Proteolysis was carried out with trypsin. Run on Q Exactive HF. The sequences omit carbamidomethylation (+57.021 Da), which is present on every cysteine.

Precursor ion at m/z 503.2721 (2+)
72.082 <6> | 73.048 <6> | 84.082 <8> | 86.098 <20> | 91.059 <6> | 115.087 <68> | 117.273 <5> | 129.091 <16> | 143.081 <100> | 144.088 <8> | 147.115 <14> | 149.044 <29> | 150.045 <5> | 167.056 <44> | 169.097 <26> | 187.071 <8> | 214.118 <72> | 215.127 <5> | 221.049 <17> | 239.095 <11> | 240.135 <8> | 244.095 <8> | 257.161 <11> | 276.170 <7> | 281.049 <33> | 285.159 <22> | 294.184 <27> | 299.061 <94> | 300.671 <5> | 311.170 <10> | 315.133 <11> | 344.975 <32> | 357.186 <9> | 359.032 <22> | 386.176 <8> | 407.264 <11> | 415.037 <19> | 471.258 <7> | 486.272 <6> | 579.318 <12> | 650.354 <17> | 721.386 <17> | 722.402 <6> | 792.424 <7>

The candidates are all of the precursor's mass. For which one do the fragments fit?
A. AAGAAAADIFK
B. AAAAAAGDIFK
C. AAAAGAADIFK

B - AAAAAAGDIFK. For the b and y ions, the match counts are 4 for A, 10 for B and 8 for C.

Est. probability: 99%
Fragment assignments: 147.115 is y1 | 294.184 is y2 | 407.264 is y3 | 579.318 is y5 | 650.354 is y6 | 721.386 is y7 | 792.424 is y8 | 143.081 is b2 | 214.118 is b3 | 285.159 is b4 | 276.170 is y2-H2O | 115.087 is a2 | 257.161 is a4 | 244.095 is internal-AGD | 315.133 is internal-AAGD | 84.082 is imm(K-NH3) | 86.098 is imm(L/I)